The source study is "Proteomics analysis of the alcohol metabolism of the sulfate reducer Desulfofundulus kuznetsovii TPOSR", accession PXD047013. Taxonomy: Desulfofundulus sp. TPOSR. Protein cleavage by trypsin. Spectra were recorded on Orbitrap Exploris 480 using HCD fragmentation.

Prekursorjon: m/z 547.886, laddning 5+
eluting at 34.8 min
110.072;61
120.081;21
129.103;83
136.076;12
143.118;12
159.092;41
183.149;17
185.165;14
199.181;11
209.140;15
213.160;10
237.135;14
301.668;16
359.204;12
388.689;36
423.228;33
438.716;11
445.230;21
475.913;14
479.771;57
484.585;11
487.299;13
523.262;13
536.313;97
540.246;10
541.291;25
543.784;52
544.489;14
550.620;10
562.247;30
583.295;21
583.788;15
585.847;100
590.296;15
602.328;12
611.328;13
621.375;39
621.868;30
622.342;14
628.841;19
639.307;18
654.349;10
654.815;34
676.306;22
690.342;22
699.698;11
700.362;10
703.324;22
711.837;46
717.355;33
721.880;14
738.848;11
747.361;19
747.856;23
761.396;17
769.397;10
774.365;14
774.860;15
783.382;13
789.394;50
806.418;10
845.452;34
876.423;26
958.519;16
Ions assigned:
y5 562.247
y6 +K 690.342
y7 +W 876.423
y7(2+) 438.716
y9(2+) +PI 543.784
y11(2+) +GL 628.841
y12(2+) +W 721.880
y17(3+) 699.698
b2 +HV 237.135
b5 +DST 540.246
b6 +V 639.307
b7(2+) +H 388.689
b8(2+) +L 445.230
b14(3+) 550.620
y1-H2O 129.103
a2 209.140
Imm-H 110.072
Imm-F 120.081
Imm-W 159.092
Best match: HVDSTVHLFEKWGLPIWKDENGK
Estimated confidence: 99%
Chemical formula: C127H187N33O35
Cleavages seen: 11 of 22
Neutral mass: 2734.394 Da
Residues whose order the peaks leave open: H1-V2, D3-T5, F9-K11, G13-L14, P15-I16, D19-K23
Likely co-fragmented peptide: RPDGSYIKFDENAAVIIKDDKSPR, 5+, precursor 547.69. Ions: y3 359.204, y4 487.299, y5 602.328, b6 676.306, y6 717.355, b7 789.394, y7 845.452